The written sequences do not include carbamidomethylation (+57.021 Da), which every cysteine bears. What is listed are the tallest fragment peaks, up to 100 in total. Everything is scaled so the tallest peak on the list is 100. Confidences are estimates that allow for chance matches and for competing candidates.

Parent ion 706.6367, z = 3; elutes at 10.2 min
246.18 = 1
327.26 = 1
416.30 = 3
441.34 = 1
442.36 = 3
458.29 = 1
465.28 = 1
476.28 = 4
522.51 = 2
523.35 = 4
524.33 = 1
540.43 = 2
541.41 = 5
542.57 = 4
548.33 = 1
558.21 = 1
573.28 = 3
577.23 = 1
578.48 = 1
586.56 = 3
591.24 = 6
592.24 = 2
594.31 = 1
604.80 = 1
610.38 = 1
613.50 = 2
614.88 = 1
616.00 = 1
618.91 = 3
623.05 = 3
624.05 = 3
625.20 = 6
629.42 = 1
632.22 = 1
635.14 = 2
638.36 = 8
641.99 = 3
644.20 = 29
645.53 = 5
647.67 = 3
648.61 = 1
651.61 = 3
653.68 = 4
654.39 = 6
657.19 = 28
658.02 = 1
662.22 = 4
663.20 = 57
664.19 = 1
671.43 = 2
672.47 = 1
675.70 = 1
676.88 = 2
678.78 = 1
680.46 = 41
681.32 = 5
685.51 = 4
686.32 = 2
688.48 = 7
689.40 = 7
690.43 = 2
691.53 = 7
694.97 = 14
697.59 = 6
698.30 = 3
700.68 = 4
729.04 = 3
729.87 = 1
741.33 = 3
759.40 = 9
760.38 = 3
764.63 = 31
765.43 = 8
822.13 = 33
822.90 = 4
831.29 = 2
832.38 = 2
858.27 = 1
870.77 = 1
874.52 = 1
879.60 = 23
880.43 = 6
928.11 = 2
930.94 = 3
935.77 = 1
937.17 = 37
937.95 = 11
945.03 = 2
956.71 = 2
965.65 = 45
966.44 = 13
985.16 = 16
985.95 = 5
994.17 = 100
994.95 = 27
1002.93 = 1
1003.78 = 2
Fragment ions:
| m/z | ion |
|---|---|
| 476.28 | y5 |
| 591.24 | y6 |
| 662.22 | y7 |
| 759.40 | y8 |
| 930.94 | y16++ |
| 680.46 | b11++ |
| 729.04 | b12++ |
| 764.63 | b13++ |
| 822.13 | b14++ |
| 879.60 | b15++ |
| 937.17 | b16++ |
| 965.65 | b17++ |
| 994.17 | b18++ |
| 663.20 | b18+++ |
| 573.28 | y6-H2O |
| 741.33 | y8-H2O |
| 985.16 | b18-H2O++ |
| 592.24 | y6 isotope |
| 760.38 | y8 isotope |
Proposed sequence: TGVRCEQPRCDPADDDGGL
Assignment confidence: almost certain
PTMs: only the fixed ones
Chemical formula: C82H132N28O34S2
Error: -0.9 ppm
Explained intensity: 57%
Cleavages seen: 9 of 18
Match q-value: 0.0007
Taxon: Homo sapiens
Order not shown by the fragments: T1-V3, R4-D11

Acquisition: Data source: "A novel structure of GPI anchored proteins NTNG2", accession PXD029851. Organism(s): Homo sapiens. The study examines which ethanolamine-phosphate on the GPI glycan (on the second or third mannose) bridges the GPI-anchored protein NTNG2. HA-tagged NTNG2 expressed in Expi293F cells was released by PI-PLC, purified, and its C-terminal GPI-linked peptide was characterised by LC-MS/MS. A single run is deposited. Conditions of this sample: strain: Expi293F; material: purified protein from PI-PLC-released cell supernatant; genotype: transient expression of HA-NTNG2; extract: HA affinity purification, in-gel chymotrypsin digest. The digestion used chymotrypsin. Instrument of acquisition: LTQ Orbitrap Velos. Fragments were measured at unit resolution, so match them within 0.5 m/z.